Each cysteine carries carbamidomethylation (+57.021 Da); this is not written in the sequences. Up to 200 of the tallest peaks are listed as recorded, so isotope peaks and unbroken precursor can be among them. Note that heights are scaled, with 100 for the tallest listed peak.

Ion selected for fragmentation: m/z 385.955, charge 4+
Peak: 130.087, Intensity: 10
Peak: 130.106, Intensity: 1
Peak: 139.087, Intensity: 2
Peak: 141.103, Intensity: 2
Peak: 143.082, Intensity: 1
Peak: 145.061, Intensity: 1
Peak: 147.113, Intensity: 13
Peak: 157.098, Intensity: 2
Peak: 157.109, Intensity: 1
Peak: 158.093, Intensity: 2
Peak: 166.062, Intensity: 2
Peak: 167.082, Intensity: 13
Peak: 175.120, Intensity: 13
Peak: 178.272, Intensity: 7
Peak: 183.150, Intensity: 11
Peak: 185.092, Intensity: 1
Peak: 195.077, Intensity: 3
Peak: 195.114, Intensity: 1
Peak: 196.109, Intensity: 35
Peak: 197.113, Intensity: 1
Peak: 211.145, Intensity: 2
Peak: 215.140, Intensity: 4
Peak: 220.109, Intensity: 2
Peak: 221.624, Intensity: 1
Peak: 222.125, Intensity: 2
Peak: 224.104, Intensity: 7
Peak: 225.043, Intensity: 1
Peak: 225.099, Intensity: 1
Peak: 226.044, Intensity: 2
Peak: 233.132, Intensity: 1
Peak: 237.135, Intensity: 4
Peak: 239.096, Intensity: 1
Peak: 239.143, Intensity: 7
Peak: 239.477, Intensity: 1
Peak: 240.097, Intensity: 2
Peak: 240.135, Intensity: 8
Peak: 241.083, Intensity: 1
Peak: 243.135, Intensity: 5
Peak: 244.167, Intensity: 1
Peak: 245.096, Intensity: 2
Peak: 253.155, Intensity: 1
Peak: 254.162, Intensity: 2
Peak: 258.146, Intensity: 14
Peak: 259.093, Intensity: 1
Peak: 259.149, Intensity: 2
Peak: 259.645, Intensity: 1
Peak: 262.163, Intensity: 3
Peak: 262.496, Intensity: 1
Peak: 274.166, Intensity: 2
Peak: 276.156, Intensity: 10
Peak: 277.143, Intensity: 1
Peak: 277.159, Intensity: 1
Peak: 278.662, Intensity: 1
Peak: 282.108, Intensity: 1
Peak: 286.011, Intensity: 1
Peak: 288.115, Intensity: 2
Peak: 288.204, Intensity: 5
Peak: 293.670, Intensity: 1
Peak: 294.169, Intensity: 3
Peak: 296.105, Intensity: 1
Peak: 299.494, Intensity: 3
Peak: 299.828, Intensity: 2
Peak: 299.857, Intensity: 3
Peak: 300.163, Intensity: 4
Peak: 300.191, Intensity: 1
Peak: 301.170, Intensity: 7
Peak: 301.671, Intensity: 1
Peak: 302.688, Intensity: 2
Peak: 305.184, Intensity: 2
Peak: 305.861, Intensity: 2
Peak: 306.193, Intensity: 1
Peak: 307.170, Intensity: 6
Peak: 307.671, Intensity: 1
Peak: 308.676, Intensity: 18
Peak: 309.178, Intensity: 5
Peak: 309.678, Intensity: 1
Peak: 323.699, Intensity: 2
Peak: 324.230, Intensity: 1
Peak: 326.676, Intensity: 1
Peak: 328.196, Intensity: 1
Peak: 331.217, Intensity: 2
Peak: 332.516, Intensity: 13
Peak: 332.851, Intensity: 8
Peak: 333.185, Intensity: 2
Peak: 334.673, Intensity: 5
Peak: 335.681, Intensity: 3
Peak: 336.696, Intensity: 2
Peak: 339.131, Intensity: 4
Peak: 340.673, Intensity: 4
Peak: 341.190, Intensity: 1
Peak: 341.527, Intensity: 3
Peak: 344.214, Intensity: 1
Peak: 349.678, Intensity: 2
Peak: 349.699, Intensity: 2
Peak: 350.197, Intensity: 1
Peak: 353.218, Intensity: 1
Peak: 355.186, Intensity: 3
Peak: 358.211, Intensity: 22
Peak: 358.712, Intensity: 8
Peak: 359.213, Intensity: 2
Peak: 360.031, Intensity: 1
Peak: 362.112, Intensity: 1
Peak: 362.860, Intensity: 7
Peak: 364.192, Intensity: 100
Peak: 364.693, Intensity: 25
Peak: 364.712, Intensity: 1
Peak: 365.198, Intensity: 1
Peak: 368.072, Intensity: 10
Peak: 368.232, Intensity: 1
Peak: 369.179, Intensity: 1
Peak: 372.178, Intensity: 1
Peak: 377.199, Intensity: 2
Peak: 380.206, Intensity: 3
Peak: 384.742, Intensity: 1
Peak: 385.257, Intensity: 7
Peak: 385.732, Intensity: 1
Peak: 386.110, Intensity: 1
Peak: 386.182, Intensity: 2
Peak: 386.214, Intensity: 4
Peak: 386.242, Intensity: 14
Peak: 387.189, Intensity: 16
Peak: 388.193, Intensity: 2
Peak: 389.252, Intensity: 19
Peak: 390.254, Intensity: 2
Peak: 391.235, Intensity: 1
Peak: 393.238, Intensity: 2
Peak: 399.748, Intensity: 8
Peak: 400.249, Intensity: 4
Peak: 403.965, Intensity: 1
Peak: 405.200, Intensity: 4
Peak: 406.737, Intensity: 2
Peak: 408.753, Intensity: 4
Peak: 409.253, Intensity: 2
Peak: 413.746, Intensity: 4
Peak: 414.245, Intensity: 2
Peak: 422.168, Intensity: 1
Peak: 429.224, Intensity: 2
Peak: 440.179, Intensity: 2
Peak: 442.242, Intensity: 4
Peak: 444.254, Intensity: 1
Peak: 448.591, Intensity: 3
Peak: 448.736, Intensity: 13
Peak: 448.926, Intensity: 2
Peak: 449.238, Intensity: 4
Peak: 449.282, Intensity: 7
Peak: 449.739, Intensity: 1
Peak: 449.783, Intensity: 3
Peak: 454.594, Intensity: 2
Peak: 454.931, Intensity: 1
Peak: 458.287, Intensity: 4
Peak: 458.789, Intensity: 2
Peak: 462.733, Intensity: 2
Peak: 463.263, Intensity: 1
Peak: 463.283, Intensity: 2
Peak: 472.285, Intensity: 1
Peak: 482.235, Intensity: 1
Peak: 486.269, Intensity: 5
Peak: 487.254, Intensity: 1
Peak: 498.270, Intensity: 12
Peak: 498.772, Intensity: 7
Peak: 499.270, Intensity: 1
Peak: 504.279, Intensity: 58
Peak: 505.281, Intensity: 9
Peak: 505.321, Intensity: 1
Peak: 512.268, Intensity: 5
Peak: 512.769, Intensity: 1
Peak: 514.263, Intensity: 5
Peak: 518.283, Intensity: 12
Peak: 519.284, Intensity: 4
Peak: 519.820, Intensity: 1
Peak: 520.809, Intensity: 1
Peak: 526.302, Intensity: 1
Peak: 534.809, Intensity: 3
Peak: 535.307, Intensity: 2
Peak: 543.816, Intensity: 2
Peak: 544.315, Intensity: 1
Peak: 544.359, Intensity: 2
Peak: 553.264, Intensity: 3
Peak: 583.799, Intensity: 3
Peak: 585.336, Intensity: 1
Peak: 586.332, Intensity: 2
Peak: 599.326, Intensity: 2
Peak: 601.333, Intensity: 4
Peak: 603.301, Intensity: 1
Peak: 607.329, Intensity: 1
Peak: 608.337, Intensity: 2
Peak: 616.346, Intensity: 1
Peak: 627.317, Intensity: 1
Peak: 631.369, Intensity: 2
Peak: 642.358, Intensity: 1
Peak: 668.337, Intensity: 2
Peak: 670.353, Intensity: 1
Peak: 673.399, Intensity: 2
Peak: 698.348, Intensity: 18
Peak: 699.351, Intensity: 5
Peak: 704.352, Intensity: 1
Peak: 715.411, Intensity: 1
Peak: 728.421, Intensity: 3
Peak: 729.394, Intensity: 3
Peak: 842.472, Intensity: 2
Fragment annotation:
358.211,b6-H3PO4^2
387.189,y3-H2O
258.146,y2-H2O
147.113,y1
518.283,y4
276.156,y2
130.087,y1-NH3
358.712,b6-H3PO4^2+i
512.268,b8^2
405.200,y3
237.135,b2
519.284,y4+i
728.421,y6
631.369,y5
388.193,y3-H2O+i
359.213,b6-H3PO4^2+2i
393.238,b3
323.699,b5^2
406.737,b7-H3PO4^2
463.283,b8-H3PO4^2
259.149,y2-H2O+i
364.712,y6^2
519.820,b9-H3PO4^2
512.769,b8^2+i
277.159,y2+i
715.411,b6-H3PO4
259.645,y4^2
Best match: VHRPRS(ph)PILEEK
Est. probability: 99%
Mods: phosphorylation on S6
Calculated mass: 1539.7923 Da
Share of listed intensity explained: 17%
Bonds covered: 9 of 11
Measured neutral mass: 1539.791 Da

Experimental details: Organisms in this study: Saccharomyces cerevisiae and Homo sapiens. The sample: extract: phosphopeptides (Fe(III)-IMAC enrichment). The peptides were measured on Orbitrap Fusion Lumos.